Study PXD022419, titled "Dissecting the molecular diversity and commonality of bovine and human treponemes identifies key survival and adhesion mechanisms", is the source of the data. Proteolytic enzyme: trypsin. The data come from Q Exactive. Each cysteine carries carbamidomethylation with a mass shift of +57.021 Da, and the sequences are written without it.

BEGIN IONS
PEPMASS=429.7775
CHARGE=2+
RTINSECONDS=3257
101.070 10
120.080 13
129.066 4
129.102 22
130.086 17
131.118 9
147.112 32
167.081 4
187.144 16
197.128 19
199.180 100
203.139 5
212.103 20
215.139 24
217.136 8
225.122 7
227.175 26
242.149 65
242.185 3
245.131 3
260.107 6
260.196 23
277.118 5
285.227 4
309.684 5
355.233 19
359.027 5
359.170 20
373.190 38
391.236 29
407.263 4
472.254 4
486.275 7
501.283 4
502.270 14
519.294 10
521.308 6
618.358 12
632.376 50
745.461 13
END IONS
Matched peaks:
147.112 → y1+
260.196 → y2+
391.236 → y3+
519.294 → y4+
632.376 → y5+
745.461 → y6+
227.175 → b2+
129.102 → y1-H2O+
130.086 → y1-NH3+
242.185 → y2-H2O+
501.283 → y4-H2O+
502.270 → y4-NH3+
199.180 → a2+
217.136 → internal ML-CO
242.149 → internal LQ
245.131 → internal ML
260.107 → internal QM
355.233 → internal ILQ
373.190 → internal LQM
486.275 → internal ILQM
101.070 → imm Q
Rank 1: IILQMLK
Estimated probability: 50%
Other candidates: IILQMIK, probability 50%
Measured neutral mass: 857.540 Da